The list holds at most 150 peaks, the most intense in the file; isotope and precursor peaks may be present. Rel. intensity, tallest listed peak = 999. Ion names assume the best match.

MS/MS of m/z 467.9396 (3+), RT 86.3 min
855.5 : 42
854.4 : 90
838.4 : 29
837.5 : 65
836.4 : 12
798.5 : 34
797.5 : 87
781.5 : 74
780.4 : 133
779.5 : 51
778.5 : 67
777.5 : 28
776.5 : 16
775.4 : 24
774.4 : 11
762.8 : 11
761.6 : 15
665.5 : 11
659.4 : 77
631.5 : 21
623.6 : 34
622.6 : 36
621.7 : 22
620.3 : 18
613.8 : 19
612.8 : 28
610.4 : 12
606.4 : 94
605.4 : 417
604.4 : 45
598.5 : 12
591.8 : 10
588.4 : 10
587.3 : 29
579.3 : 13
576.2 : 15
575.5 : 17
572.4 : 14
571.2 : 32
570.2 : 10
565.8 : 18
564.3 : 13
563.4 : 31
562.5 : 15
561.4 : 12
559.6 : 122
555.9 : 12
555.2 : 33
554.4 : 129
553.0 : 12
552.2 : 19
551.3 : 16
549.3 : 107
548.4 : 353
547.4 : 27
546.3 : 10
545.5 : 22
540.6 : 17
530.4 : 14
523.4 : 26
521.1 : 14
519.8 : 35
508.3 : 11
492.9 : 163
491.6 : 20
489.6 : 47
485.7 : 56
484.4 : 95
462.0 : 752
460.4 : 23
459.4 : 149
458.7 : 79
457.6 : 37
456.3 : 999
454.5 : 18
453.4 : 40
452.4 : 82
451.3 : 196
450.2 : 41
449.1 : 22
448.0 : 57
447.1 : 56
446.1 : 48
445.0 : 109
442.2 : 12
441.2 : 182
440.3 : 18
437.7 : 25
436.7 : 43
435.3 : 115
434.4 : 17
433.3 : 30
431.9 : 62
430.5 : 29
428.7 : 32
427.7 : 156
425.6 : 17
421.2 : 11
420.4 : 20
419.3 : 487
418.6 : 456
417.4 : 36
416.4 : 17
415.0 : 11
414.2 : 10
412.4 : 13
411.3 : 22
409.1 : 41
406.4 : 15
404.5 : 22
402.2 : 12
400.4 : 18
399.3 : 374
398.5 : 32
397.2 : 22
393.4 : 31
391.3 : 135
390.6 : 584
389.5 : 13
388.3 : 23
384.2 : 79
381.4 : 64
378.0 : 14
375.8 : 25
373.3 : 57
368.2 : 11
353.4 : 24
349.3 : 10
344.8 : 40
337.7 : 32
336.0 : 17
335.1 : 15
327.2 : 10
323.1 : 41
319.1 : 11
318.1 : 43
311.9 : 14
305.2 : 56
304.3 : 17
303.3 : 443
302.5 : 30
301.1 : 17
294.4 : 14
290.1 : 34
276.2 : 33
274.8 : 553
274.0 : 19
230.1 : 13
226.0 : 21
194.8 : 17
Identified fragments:
ion	m/z
y1	451.3
y2	548.4
y2 2+	274.8
y6 2+	492.9
b5	854.4
b5 2+ or y5 2+	427.7
parent-H2O 3+	462.0
y1 M+1	452.4
b5 M+1	855.5
Ranked matches: {"(tmtpro)-IMSMSPK(tmtpro)": "probable, 90%"}
Elemental formula: C49[13C]14H110N10[15N]4O16S2; Monoisotopic mass: 1400.8017 Da; Mass error: -3.4 ppm; Explained intensity: 22%; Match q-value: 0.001; Protein match: Isoform 3 of Homeobox protein Nkx-2.1 (NKX2-1, P43699-3); Position in protein: 30-36; Residues the ladder does not order: M2-S5

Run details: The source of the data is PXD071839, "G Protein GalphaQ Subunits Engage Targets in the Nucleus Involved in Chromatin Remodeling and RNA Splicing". Sample: Homo sapiens. The sample: strain: HEK293A; material: cells; extract: streptavidin pulldown of biotinylated proteins; multiplexed conditions: Galphaq(Q209L)-TurboID, Galphaq(wild type)-TurboID, TurboID-CaaX control. The protease used was trypsin. The instrument was Orbitrap Fusion, and the fragmentation method was CID. MS2 resolution: low (0.5 m/z tolerance).